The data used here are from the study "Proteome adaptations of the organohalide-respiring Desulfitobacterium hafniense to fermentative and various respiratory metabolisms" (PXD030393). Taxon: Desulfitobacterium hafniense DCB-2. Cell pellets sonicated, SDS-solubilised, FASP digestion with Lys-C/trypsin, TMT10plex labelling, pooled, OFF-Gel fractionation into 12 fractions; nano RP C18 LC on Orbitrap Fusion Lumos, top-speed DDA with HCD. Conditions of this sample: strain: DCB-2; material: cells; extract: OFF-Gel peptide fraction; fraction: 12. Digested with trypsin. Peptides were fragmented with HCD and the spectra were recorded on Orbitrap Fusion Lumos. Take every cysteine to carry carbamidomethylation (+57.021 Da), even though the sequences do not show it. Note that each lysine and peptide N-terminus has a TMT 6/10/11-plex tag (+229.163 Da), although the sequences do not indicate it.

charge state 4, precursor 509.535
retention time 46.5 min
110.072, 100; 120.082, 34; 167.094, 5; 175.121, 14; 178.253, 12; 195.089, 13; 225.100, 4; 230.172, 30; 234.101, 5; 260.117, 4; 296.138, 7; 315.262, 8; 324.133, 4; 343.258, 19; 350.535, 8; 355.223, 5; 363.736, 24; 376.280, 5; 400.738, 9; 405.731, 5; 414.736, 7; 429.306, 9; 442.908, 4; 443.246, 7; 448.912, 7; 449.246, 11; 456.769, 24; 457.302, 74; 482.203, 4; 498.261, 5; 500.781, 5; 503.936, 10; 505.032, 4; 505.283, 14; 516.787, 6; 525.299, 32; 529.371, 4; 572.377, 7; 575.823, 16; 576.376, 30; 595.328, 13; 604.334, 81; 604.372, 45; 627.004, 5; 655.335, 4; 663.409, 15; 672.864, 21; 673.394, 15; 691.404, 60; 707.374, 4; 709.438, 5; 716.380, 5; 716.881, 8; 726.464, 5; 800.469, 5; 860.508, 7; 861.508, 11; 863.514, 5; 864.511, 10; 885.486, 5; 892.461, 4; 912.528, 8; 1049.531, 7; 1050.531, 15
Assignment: LNFSHGTHGEHGKR
Chance of being right: 99%
Could also be: none in contention
Modifications: only the fixed ones
Chemical formula: C83[13C]8H141N27[15N]2O24
Calculated monoisotopic mass: 2034.0913 Da
Cleavages seen: 10 of 13
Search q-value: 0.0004
Protein match: Pyruvate kinase (Dhaf_2755, B8FWG8)
Protein's organism: Desulfitobacterium hafniense
Measured neutral mass: 2034.111 Da
Order not fixed by the main ion series: G9-E10, H11-K13
Identified fragments: 175.12 (y1), 726.46 (y4), 363.74 (y4++), 912.53 (y6), 456.77 (y6++), 525.30 (y7++), 350.54 (y7+++), 575.82 (y8++), 604.33 (y9++), 672.86 (y10++), 448.91 (y10+++), 716.38 (y11++), 343.26 (b1), 457.30 (b2), 604.37 (b3), 691.40 (b4), 414.74 (b5++), 885.49 (b6), 443.25 (b6++), 655.34 (b10++), 572.38 (y3-NH3), 709.44 (y4-NH3), 355.22 (y4-NH3++), 516.79 (y7-NH3++), 595.33 (y9-H2O++), 707.37 (y11-H2O++), 673.39 (b4-H2O), 405.73 (b5-H2O++), 315.26 (a1), 429.31 (a2), 576.38 (a3), 663.41 (a4), 505.03 (parent-H2O++++), 505.28 (parent-NH3++++), 167.09 (int(HG-CO)), 195.09 (int(HG)), 225.10 (int(SH)), 296.14 (int(HGT)), 324.13 (int(HGE)), 110.07 (Imm-H), 120.08 (Imm-F), 230.17 (tag ion), 449.25 (y10+++ iso1), 716.88 (y11++ iso1)